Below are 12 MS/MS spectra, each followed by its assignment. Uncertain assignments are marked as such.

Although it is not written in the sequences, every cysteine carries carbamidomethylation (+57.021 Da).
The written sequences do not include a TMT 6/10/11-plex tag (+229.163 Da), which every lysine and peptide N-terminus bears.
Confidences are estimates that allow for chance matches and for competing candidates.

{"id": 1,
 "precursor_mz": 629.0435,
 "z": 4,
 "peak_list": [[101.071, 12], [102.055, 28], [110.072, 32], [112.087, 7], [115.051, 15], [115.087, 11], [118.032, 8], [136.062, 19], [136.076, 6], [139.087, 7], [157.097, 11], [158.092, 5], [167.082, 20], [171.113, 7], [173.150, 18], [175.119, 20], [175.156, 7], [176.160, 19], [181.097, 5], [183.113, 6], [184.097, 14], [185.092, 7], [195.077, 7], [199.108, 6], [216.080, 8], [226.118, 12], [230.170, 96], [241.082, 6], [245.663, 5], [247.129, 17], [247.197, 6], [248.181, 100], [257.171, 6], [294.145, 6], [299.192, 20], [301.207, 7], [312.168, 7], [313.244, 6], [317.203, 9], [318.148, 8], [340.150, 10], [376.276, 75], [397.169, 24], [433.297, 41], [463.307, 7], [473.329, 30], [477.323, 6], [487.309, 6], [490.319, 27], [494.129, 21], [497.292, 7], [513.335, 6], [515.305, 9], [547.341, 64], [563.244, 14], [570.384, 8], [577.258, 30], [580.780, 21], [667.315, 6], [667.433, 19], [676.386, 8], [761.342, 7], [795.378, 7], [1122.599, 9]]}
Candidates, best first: no reliable match

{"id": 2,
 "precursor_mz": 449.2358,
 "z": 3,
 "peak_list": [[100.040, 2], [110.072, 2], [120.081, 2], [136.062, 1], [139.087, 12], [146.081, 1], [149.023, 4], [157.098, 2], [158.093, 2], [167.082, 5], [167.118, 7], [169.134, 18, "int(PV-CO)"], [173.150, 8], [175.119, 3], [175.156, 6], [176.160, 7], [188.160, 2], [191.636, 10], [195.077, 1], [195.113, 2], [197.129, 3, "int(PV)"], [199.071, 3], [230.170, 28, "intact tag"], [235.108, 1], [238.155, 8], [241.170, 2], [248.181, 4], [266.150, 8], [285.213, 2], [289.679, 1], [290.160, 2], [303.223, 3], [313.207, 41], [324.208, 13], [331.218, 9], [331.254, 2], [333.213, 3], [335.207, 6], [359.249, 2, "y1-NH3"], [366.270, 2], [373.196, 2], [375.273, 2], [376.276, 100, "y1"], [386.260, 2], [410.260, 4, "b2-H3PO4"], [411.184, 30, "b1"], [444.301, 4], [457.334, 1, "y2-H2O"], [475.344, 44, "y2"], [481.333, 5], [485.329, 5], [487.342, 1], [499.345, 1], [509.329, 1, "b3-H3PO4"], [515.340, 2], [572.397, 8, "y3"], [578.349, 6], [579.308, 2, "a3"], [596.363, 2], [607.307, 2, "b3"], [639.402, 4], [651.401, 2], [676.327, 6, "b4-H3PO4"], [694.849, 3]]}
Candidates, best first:
1) T[Phospho]PVS[Phospho]PVK - 0.99

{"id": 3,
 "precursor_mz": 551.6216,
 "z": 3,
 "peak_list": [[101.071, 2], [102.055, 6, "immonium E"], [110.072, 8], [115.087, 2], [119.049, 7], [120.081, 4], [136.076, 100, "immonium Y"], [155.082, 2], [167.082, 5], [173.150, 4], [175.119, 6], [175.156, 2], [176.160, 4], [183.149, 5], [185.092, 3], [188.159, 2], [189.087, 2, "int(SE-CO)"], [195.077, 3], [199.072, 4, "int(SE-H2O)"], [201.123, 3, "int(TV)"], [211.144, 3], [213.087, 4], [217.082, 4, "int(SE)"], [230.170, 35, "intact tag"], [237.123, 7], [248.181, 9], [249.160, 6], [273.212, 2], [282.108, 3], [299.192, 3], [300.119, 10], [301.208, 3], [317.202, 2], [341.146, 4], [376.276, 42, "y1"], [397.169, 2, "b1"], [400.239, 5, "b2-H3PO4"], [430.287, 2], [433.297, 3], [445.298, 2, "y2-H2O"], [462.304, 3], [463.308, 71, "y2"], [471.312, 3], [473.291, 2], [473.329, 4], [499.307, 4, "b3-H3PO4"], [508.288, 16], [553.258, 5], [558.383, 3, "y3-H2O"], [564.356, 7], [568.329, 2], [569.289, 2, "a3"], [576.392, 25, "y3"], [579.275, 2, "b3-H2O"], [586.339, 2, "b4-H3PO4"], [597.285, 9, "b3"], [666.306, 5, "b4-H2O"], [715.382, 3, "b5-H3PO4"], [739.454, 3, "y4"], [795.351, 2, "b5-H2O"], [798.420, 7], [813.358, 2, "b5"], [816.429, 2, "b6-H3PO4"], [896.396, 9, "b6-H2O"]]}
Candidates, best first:
1) S[Phospho]TVSETYLSK - 0.55
2) ST[Phospho]VSETYLSK - 0.40

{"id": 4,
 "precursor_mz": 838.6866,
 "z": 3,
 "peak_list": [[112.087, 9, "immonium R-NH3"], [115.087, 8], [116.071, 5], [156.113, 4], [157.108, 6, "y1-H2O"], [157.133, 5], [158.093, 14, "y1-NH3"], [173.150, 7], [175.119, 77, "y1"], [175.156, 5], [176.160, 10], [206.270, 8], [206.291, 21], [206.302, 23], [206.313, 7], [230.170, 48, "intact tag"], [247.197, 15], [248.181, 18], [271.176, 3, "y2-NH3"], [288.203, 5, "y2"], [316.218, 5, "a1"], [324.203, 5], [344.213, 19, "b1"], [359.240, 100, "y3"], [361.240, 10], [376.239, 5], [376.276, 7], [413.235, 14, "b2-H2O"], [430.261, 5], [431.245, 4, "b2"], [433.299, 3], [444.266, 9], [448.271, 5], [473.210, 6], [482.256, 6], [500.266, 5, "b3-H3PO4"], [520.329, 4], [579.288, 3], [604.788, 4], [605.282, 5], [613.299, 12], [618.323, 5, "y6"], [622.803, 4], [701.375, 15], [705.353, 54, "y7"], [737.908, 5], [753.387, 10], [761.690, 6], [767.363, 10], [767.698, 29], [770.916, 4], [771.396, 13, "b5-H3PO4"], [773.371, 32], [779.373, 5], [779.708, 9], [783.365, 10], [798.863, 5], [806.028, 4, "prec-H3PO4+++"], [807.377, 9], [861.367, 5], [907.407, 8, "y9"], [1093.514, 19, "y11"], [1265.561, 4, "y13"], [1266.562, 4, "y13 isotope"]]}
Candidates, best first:
1) NSS[Phospho]RDS[Phospho]GRGDSVSDSGSDALR - 0.85
2) NS[Phospho]SRDS[Phospho]GRGDSVSDSGSDALR - 0.10

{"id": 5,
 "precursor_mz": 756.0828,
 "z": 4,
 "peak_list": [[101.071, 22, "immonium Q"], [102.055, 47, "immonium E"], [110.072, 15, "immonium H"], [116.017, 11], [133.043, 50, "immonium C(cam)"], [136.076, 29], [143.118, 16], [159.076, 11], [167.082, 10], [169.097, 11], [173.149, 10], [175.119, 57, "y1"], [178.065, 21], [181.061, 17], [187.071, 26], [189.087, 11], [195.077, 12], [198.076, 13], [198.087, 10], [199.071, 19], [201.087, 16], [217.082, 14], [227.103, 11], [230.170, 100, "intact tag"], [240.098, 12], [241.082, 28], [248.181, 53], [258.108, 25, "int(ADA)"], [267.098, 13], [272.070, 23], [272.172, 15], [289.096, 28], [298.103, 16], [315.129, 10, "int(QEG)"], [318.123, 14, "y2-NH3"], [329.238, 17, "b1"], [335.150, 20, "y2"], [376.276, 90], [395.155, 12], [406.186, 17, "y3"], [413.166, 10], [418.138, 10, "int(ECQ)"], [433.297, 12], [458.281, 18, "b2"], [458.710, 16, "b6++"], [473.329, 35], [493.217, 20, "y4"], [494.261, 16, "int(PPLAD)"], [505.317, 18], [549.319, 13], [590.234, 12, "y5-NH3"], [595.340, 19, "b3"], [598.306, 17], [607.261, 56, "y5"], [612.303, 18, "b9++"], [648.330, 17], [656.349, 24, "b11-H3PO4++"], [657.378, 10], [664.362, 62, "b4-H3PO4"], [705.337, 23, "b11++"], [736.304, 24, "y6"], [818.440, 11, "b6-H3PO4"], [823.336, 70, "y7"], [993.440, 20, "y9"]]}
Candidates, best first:
1) VEHS[Phospho]PGPPLADAECQEGLSENSACR isolated at M+2 - 0.95

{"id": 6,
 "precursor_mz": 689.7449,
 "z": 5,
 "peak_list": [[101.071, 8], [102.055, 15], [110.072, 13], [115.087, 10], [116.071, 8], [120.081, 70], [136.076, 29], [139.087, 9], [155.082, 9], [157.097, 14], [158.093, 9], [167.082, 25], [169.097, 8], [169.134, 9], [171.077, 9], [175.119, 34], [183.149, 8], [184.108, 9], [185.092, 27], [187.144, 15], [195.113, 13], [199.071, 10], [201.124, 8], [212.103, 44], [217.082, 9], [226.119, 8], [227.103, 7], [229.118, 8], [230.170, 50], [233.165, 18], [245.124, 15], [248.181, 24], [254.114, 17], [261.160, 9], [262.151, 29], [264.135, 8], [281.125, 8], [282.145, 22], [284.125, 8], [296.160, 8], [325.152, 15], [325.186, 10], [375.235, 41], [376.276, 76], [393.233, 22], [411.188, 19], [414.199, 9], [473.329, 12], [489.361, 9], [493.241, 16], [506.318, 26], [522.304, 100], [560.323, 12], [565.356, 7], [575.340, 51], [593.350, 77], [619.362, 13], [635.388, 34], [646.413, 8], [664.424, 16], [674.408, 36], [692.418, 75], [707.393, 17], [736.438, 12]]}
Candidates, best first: not identified

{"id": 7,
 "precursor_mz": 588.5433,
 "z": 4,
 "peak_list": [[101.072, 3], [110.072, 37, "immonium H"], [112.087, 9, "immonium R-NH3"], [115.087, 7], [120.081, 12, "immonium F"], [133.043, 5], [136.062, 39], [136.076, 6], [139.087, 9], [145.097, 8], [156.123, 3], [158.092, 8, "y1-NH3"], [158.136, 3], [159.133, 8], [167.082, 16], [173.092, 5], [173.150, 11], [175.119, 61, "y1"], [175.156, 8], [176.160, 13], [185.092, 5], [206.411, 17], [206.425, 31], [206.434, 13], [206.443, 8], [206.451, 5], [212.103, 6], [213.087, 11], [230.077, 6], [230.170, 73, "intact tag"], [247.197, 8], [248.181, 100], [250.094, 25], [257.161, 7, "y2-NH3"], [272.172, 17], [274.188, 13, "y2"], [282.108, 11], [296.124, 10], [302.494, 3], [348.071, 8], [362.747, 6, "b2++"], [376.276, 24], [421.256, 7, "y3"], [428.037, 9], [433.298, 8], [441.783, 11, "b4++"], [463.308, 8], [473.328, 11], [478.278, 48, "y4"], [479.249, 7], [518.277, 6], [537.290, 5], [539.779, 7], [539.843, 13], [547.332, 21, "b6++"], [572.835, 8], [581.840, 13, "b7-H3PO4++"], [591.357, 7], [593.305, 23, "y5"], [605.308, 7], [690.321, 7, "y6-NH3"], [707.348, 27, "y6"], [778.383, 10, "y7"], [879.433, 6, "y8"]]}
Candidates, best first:
1) KHTGPNS[Phospho]PDTANDGFVR - 0.98

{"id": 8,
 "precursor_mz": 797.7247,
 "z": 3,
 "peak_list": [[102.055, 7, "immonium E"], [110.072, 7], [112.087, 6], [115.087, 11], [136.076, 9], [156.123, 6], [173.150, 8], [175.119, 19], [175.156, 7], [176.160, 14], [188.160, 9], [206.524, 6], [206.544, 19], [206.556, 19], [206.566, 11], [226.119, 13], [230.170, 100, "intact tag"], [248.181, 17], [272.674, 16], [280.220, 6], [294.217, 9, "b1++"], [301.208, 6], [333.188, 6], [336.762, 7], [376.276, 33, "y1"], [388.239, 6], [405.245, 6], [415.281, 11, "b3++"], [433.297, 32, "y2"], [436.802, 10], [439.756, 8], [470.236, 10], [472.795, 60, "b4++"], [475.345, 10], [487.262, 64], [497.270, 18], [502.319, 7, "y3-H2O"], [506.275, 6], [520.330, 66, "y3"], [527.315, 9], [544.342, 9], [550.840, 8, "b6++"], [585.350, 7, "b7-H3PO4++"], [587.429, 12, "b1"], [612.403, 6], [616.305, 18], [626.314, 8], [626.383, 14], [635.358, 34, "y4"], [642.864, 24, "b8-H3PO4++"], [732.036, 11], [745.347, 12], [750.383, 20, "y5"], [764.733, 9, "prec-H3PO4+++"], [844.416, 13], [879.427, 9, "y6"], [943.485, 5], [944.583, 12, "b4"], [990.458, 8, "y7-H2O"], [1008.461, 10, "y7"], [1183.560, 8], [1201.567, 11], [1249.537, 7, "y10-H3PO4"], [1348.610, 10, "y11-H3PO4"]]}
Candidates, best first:
1) KIEDVGS[Phospho]DEEDDSGK isolated at M+1 - 0.99

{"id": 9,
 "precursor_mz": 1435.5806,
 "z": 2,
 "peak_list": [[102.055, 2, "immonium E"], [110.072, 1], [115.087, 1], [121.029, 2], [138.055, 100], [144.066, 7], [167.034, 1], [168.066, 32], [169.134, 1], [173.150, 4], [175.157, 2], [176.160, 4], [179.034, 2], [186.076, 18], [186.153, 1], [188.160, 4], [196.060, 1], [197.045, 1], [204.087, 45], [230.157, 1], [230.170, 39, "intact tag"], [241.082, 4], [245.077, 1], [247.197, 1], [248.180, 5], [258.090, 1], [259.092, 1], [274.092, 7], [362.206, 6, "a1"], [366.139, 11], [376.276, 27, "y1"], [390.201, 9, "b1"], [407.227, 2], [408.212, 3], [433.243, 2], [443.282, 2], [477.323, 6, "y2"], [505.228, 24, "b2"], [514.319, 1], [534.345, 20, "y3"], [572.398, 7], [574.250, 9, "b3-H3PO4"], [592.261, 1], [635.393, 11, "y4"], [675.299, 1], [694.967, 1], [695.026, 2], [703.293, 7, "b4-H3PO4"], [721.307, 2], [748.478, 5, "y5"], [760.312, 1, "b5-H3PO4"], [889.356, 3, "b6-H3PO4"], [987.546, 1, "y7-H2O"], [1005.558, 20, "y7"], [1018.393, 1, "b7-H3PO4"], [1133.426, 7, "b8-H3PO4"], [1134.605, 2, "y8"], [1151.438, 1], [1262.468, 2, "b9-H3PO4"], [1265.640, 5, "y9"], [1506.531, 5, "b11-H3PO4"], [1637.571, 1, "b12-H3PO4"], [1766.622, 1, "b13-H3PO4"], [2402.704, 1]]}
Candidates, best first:
1) CDS[Phospho]EGEEDEEDMEPCLTGTK isolated at M+1 - 0.99

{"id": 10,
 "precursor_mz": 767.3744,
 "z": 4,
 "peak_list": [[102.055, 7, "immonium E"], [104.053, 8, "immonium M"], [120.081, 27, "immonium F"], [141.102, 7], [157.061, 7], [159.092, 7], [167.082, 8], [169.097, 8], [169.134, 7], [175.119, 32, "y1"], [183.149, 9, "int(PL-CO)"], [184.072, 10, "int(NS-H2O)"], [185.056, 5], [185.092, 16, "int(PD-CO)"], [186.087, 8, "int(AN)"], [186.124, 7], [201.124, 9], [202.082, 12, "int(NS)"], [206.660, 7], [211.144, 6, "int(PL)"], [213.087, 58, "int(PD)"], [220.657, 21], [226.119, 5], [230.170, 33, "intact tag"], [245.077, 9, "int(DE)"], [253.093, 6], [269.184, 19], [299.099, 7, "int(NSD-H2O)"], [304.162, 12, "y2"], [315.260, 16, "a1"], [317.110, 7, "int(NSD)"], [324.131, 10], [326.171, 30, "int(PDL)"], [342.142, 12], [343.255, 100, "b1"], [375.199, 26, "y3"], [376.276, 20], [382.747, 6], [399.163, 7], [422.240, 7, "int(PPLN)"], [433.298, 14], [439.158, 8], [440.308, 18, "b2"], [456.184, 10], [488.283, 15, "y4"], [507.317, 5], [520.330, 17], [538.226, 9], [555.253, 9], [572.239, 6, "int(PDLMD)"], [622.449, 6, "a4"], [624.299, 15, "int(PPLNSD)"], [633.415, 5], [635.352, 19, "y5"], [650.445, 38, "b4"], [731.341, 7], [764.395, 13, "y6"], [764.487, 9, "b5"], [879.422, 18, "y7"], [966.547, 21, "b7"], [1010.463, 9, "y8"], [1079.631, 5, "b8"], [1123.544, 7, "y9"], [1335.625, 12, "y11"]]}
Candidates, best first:
1) LPPLNSDIGGS[Phospho]SANVPDLMDEFIAER - 0.50
2) LPPLNSDIGGSS[Phospho]ANVPDLMDEFIAER - 0.45

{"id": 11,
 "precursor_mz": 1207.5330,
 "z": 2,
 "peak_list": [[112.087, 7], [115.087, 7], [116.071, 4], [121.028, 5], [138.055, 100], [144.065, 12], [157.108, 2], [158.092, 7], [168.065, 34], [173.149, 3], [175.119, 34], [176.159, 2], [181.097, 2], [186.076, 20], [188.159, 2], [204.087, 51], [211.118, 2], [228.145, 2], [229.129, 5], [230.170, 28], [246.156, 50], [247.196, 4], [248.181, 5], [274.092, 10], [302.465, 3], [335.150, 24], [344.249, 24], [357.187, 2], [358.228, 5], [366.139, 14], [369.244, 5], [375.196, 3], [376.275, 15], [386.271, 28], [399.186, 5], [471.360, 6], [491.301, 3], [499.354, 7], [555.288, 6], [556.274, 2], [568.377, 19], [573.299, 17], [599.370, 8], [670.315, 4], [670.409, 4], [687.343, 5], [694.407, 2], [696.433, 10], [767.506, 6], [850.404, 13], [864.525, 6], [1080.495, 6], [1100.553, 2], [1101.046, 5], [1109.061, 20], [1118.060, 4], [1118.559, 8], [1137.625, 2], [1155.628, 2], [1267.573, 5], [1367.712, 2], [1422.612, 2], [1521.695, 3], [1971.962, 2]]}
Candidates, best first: no confident match

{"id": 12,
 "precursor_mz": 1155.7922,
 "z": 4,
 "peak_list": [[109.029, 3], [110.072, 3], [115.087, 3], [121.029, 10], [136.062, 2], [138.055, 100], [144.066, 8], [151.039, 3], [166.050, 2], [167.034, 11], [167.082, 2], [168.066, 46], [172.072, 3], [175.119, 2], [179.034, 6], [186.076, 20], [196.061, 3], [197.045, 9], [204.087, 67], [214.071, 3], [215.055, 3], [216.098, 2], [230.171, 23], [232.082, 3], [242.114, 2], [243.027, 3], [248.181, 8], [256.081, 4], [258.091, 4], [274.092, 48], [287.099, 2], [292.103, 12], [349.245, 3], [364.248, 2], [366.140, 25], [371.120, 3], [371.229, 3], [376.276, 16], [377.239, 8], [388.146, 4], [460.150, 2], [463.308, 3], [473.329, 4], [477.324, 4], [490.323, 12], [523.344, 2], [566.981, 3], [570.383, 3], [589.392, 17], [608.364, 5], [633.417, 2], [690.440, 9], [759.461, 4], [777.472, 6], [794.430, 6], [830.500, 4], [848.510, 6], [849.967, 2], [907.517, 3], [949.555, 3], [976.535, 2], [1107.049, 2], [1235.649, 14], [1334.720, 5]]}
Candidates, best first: none found

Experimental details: The specimen is from Homo sapiens. Measured on Q Exactive.